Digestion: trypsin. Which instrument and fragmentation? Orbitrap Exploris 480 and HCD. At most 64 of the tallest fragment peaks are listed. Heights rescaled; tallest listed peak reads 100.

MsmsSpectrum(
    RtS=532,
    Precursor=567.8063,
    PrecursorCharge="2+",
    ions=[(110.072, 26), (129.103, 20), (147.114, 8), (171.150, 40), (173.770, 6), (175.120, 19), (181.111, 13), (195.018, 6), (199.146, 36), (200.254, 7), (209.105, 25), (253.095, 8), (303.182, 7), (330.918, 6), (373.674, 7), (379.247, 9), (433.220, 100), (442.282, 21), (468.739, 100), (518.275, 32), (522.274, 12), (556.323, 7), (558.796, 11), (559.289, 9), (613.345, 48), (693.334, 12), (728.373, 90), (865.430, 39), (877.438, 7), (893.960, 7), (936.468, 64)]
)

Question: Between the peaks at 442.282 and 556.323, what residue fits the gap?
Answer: The difference is 114.041, which corresponds to asparagine (N), residue mass 114.043.

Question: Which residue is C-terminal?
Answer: Arginine, R.

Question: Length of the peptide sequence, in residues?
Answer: The peptide is 11 residues long.

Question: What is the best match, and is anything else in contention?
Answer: VVAHDGNPVAR
Estimated confidence: 99%
Could also be: none

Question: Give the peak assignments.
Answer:
175.120: y1 +R
442.282: y4 +PVA
556.323: y5 +N
613.345: y6 +G
728.373: y7 +D
865.430: y8 +H
433.220: y8^2
936.468: y9 +A
468.739: y9^2
518.275: y10^2 +V
199.146: b2 +VV
522.274: b5 +AHD
693.334: b7 +GN
171.150: a2
558.796: precursor-H2O^2
559.289: precursor-NH3^2
181.111: int AH-CO
209.105: int AH
253.095: int HD
110.072: immonium H

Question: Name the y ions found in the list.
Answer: y1, y4, y5, y6, y7, y8, y9 and y10.